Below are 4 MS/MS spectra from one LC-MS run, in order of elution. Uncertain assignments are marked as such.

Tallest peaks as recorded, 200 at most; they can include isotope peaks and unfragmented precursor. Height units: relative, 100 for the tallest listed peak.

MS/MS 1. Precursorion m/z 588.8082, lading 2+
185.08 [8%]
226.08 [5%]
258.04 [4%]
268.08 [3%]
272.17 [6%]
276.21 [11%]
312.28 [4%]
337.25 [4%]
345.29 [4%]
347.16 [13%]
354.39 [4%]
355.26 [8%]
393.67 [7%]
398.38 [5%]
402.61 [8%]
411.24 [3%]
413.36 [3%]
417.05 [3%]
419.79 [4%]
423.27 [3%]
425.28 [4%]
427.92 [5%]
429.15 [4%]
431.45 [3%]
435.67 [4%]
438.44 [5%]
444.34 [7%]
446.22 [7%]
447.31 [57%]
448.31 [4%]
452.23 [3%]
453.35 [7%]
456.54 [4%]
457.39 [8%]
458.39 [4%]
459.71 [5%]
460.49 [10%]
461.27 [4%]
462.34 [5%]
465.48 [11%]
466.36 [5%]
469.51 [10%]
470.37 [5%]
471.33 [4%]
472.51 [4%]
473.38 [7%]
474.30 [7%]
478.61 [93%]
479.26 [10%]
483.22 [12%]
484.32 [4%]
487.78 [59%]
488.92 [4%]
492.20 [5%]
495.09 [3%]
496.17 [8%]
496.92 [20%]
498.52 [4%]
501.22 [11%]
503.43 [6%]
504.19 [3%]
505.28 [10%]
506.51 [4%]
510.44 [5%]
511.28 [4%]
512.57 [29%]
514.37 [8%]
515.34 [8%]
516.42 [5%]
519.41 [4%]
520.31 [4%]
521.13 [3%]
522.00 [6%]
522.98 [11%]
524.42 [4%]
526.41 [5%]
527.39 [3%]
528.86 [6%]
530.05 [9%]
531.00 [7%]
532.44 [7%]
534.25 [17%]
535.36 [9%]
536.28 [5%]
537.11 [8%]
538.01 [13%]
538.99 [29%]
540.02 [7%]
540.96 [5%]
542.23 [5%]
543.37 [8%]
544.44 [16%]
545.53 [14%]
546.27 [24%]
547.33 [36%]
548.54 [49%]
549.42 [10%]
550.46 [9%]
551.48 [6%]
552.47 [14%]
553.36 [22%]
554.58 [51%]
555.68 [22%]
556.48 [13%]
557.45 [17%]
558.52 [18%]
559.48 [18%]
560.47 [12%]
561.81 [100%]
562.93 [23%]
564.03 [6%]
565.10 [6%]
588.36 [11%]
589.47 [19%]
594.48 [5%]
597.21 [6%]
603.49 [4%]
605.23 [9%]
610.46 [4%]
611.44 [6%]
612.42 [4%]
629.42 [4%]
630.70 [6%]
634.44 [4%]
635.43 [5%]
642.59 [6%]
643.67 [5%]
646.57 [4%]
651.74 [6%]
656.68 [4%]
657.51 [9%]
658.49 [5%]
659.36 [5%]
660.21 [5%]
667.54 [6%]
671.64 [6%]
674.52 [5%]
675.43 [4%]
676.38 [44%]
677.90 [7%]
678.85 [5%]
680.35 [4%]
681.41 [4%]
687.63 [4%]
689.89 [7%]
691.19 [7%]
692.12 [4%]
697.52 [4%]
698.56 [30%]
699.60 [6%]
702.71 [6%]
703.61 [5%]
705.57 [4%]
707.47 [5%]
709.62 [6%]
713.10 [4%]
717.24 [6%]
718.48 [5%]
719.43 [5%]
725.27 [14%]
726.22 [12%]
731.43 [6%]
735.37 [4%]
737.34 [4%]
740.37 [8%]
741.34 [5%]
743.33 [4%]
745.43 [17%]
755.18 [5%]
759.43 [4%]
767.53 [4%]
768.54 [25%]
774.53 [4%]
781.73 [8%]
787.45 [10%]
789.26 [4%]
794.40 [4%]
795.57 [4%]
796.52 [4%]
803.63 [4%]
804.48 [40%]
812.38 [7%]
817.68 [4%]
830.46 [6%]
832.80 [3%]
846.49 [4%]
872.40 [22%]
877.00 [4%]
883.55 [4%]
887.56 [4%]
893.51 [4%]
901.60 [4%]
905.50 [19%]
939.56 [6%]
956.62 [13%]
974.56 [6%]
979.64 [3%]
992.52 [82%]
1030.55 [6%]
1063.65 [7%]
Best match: LASTQQ(+0.98)SLAEK 0.98
Mods: deamidation on Q6; Molecular formula: C49H85N13O20; Precursor error: -1.3 ppm; Precursor neutral mass: 1175.602 Da
Matched peaks:
272.17,b3
276.21,y2
345.29,a4
347.16,y3
355.26,b4-18
483.22,b5-18
496.92,y9^2
501.22,b5
547.33,y5
676.38,y6
787.45,y7-17
804.48,y7
830.46,b8
905.50,y8
992.52,y9
1030.55,b10

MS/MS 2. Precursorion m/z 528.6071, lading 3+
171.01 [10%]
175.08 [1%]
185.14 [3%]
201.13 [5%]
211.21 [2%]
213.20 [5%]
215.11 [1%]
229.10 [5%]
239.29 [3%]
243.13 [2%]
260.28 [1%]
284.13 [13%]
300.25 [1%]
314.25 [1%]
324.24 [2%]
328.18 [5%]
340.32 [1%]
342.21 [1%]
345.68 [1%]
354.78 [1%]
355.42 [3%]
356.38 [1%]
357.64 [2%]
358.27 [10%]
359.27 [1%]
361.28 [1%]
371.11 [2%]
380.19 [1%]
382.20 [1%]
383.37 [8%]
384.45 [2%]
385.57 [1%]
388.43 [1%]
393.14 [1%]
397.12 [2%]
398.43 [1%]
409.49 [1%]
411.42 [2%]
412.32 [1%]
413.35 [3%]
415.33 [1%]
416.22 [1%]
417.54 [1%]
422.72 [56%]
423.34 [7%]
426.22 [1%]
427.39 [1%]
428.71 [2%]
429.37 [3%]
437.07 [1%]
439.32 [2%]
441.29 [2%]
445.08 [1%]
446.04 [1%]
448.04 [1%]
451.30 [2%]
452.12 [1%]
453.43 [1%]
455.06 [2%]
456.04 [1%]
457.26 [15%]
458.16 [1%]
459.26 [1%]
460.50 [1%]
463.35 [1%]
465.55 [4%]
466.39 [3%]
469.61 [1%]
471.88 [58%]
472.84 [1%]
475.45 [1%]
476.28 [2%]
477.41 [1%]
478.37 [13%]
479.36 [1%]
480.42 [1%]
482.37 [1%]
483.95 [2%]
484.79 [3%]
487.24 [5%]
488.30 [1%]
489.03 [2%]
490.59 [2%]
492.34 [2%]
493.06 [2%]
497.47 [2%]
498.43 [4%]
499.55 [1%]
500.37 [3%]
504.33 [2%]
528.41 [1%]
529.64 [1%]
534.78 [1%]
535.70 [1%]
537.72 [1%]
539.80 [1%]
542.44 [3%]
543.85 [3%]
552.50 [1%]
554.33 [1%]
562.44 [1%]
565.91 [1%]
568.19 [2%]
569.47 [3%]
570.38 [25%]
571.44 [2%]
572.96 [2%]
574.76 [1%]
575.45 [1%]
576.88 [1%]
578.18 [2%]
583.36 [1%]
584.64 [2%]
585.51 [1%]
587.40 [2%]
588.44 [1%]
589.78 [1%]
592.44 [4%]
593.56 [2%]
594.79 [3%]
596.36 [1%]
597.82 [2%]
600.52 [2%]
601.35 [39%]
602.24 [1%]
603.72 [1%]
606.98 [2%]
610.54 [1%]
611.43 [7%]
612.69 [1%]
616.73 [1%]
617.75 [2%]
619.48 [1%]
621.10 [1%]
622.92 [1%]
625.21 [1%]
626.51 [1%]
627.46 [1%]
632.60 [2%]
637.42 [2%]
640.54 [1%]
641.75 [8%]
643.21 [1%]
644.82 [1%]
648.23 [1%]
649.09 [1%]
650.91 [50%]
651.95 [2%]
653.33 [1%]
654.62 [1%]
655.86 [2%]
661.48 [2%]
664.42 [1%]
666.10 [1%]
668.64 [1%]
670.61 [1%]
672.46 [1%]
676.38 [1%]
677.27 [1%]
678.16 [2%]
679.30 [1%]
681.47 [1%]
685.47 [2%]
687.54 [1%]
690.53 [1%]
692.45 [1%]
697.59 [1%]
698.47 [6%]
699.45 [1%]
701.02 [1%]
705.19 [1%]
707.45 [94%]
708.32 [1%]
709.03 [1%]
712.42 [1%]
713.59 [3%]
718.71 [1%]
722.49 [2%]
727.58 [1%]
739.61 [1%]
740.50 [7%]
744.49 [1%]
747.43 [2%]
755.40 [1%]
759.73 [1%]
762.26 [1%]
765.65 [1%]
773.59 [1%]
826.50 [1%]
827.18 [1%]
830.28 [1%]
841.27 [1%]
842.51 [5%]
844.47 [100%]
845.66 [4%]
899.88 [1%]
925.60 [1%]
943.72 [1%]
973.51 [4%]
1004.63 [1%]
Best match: unknown
Precursor neutral mass: 1582.799 Da

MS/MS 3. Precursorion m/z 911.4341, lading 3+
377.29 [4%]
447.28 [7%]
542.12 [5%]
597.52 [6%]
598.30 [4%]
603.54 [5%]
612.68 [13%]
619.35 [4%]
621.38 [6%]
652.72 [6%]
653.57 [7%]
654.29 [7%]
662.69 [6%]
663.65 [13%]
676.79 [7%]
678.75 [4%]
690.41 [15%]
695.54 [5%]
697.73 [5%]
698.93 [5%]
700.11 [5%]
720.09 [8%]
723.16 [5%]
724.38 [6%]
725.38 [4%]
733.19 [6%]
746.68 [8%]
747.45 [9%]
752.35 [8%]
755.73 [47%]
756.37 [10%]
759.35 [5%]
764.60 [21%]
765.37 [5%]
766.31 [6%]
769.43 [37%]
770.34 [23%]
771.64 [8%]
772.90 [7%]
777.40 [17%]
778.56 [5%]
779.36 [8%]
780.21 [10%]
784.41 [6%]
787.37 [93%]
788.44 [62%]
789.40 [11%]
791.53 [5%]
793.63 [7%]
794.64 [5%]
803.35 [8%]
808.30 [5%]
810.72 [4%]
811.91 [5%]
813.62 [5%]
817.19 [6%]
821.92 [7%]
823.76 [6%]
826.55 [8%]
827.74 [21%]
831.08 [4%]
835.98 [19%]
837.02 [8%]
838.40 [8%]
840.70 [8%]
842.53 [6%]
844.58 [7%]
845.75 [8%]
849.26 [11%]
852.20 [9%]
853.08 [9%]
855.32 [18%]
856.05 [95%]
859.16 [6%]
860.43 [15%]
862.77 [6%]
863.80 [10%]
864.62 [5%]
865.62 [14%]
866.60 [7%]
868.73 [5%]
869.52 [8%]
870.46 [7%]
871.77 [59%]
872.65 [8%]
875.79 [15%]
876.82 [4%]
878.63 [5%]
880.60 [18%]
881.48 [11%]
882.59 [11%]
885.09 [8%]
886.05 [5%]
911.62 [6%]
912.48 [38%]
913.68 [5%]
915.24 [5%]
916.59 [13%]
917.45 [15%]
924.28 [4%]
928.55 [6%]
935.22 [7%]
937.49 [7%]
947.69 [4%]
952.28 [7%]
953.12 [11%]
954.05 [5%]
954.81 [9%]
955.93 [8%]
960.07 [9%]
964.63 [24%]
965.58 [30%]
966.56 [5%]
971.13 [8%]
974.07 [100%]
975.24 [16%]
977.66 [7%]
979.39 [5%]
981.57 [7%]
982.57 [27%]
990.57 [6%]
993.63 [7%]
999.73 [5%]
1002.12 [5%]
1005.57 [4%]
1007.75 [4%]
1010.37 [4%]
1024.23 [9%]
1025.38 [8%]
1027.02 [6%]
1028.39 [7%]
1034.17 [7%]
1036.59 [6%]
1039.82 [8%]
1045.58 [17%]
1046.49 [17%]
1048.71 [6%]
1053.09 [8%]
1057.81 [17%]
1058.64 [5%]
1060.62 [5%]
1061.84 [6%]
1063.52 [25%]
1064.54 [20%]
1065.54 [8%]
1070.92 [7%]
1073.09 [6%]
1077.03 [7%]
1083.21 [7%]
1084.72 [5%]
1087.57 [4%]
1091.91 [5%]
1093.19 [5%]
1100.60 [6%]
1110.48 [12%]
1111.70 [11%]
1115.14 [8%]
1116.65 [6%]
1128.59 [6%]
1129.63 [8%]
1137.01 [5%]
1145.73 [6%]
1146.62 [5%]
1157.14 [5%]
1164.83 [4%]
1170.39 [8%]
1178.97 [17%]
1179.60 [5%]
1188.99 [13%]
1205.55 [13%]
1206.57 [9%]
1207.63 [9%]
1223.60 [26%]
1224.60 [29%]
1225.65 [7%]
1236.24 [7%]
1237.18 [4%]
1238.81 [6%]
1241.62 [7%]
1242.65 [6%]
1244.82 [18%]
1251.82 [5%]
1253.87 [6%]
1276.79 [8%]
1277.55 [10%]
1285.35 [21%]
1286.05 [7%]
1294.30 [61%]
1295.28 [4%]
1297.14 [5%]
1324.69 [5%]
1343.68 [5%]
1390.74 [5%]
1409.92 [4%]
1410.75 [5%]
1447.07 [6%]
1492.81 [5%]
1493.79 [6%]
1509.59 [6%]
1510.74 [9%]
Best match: AYHEQLSVAEIT(-18.01)NAC(+57.02)FEPANQMVK 0.15; or AYHE(-18.01)QLSVAEITNAC(+57.02)FEPANQMVK 0.10; or AYHEQLS(-18.01)VAEITNAC(+57.02)FEPANQMVK 0.05
Precursor neutral mass: 2731.280 Da
Matched peaks (top candidate):
377.29,y3
619.35,y5
690.41,y6
720.09,b13^2
755.73,b14^2
769.43,y7-18
770.34,y7-18 M+1
787.37,y7
916.59,y8
964.63,b17-18^2
1045.58,y9-18
1057.81,b19^2
1063.52,y9
1064.54,y9 M+1
1110.48,b10-18
1128.59,b10
1178.97,b21^2
1205.55,y10-18
1206.57,y10-18 M+1
1223.60,y10 or b11-18
1224.60,b11-17
1225.65,b11-17 M+1
1241.62,b11
1242.65,b11 M+1
1277.55,y11-17
1324.69,b12

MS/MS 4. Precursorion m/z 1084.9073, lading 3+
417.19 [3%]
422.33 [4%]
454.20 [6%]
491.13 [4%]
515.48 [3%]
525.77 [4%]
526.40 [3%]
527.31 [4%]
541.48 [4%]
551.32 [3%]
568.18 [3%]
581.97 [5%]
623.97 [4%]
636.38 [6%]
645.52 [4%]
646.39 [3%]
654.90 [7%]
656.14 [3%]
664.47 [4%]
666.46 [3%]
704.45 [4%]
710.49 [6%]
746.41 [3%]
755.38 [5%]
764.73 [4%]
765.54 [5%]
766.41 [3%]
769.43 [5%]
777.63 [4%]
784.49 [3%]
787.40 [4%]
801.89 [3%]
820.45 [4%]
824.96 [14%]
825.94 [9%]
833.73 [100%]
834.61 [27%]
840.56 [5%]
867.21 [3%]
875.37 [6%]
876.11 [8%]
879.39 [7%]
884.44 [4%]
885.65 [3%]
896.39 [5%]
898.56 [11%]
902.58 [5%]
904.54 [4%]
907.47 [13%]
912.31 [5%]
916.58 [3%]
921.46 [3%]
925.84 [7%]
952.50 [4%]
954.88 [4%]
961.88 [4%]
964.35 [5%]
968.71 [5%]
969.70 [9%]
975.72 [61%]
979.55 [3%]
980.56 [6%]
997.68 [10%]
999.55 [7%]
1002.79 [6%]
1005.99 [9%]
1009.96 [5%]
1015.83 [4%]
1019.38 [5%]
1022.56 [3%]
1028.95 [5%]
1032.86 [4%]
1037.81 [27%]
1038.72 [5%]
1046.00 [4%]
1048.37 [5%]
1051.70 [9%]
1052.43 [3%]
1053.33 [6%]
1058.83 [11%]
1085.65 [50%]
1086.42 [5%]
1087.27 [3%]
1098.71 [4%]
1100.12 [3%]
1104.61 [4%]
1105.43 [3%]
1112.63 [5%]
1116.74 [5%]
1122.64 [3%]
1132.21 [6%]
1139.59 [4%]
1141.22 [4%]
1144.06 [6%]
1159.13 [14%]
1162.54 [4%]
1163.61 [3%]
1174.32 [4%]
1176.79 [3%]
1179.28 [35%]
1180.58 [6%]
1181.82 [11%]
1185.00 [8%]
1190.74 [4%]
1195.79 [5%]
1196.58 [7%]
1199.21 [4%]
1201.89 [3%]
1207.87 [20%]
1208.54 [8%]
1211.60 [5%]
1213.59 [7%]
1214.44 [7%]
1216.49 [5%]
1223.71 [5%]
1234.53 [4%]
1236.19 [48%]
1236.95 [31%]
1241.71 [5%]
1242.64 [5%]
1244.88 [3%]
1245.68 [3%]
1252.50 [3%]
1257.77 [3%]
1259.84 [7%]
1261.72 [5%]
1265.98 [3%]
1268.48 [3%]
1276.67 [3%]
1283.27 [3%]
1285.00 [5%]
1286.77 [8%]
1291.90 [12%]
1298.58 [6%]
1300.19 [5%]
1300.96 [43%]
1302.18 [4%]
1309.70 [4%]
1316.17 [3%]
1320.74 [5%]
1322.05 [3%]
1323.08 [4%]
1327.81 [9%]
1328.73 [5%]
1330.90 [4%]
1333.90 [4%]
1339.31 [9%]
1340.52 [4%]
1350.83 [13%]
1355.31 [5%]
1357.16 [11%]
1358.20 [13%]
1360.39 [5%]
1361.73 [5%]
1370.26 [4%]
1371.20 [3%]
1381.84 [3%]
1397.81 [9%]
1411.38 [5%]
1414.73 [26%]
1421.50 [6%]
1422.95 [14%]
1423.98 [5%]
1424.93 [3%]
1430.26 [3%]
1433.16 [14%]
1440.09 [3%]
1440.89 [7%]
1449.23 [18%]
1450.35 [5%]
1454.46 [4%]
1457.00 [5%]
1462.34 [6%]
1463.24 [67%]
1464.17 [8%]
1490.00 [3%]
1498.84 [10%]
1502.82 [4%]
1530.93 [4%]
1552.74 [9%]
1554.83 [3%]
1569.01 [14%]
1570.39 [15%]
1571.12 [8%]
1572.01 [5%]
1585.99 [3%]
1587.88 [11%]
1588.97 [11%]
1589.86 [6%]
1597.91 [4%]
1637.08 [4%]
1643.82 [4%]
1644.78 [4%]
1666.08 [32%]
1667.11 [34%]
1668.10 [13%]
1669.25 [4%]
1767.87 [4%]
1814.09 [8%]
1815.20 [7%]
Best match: C(+57.02)PAPNLEGGPSVFIFPPN(+0.98)IKDVLMISLTPK 0.75
Precursor neutral mass: 3251.700 Da
Matched peaks:
824.96,y23^3
833.73,b16-18^2
975.72,b10-18 or y27^3
1037.81,y18^2
1179.28,y21^2
1207.87,y22^2
1236.19,y23^2
1244.88,y11
1291.90,y24-18^2
1300.96,y24^2
1414.73,y26^2
1422.95,b14-17
1423.98,b14-17 M+1
1463.24,y27^2
1569.01,b15-18
1666.08,b16-18

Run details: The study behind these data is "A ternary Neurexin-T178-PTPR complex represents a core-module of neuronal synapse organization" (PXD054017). Species in the dataset: Mus musculus and Rattus norvegicus. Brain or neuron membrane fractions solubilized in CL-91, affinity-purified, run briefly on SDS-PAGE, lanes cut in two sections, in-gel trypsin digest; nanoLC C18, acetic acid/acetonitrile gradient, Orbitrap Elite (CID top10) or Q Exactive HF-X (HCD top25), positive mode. Sample conditions: material: brain membrane fraction; treatment: affinity purification with anti-NRX1A; method: Orbitrap Elite, CID top10. Enzyme: trypsin. MS2 fragmentation method: CID. Fragment tolerance: 0.5 m/z.